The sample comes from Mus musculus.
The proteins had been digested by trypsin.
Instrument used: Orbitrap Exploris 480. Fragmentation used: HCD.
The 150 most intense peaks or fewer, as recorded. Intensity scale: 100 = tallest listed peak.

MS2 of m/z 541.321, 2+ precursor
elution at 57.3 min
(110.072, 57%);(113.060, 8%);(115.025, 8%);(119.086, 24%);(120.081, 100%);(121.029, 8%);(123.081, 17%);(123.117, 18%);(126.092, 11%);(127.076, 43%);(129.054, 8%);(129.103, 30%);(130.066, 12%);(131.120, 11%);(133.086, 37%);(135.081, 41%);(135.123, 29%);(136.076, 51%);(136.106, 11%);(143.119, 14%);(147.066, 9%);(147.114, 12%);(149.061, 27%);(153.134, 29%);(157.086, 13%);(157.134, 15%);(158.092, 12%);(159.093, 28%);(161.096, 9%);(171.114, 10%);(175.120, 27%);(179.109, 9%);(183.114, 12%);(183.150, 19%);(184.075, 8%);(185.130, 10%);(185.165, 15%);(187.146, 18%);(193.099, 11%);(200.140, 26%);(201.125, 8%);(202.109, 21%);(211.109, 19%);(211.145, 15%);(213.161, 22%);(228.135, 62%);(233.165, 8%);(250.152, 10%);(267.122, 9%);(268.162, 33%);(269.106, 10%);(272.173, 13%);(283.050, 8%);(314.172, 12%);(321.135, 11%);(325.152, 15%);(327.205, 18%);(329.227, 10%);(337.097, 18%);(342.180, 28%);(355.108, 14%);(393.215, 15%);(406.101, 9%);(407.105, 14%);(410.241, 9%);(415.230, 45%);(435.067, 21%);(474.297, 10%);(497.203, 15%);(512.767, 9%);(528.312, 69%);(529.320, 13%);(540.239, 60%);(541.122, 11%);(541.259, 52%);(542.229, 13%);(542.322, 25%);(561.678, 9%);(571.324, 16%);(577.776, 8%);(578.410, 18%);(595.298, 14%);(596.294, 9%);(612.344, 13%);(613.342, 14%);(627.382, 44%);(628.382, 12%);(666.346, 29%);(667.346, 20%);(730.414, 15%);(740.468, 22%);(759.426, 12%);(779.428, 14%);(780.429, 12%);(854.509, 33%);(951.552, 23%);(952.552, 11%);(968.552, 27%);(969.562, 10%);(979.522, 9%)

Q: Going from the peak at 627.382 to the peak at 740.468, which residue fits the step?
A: A difference of 113.086 is observed; it matches leucine or isoleucine (L/I), residue mass 113.084.

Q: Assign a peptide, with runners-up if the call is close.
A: LNNLVLFDK[Label:13C(6)]
How sure: firm

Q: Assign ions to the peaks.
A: 120.08 [Imm-F] | 135.12 [y1-H2O] | 136.11 [y1-NH3] | 153.13 [y1] | 200.14 [a2] | 211.11 [b2-NH3] | 228.14 [b2] | 250.15 [y2-H2O] | 268.16 [y2] | 325.15 [b3-NH3] | 327.21 [int(NLV)] | 342.18 [b3] | 415.23 [y3] | 528.31 [y4] | 529.32 [y4 13C] | 627.38 [y5] | 628.38 [y5 13C] | 740.47 [y6] | 854.51 [y7] | 968.55 [y8] | 969.56 [y8 13C]

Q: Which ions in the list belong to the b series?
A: b2 and b3.

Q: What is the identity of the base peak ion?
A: The m/z 120.081 peak is Imm-F, meaning the immonium ion of phenylalanine.

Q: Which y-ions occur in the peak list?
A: y1, y2, y3, y4, y5, y6, y7 and y8.

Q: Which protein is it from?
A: Small ribosomal subunit protein eS25 (Rps25, P62852), residues 44 to 52.